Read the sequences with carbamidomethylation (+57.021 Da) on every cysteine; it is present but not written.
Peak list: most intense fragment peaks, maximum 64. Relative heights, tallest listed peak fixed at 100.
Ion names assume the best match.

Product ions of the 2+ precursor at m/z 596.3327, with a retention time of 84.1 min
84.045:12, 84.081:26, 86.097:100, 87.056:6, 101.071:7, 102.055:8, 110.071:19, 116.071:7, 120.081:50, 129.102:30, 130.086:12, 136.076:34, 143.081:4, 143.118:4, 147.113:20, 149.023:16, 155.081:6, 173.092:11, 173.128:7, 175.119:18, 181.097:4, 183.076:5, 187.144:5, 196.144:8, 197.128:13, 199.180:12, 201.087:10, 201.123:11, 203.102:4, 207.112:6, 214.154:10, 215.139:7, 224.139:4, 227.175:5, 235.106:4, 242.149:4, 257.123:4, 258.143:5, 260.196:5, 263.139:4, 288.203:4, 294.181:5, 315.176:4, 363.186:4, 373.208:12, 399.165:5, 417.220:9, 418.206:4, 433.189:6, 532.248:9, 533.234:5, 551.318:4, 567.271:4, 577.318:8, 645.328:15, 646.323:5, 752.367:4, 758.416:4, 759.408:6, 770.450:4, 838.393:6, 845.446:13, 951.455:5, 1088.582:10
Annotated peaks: 84.045 = imm E-H2O; 84.081 = imm K-NH3; 86.097 = imm L/I; 102.055 = imm E; 129.102 = y1-H2O; 130.086 = y1-NH3; 136.076 = imm Y; 147.113 = y1; 258.143 = y2-H2O; 373.208 = b4
Sequences that fit:
  TGITLVYAPEK (weak)

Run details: The sample was obtained from Schistosoma mansoni. Sample conditions: material: male posterior third (back end); time: adult, 45 days after mouse infection; sex: male. Proteins were cut into peptides with trypsin.